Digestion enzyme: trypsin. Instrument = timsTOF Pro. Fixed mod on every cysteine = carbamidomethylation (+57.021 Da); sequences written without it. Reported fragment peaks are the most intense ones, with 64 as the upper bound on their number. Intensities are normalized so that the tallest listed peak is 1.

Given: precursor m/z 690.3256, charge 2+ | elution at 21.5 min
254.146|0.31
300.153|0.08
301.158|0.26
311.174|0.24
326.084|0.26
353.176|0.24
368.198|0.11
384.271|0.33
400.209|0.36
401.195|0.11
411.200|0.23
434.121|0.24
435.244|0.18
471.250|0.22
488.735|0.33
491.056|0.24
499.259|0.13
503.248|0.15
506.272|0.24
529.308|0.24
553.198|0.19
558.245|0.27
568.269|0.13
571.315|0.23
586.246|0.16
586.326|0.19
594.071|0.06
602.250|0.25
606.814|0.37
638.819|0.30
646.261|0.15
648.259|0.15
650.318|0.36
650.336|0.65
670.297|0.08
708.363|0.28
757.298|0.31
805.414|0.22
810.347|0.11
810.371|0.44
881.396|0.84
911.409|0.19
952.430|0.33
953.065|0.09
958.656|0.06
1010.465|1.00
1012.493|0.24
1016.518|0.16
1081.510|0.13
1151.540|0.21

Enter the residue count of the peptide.
The peptide has 14 residues.

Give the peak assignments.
{"435.244": "y3", "506.272": "y4", "650.336": "y6", "810.371": "y7", "881.396": "y8", "952.430": "y9", "1151.540": "y12", "300.153": "b3", "499.259": "b6", "353.176": "b4-H2O"}

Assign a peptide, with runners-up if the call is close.
EVAAGAACGSALM[Oxidation]R
Confidence: 0.99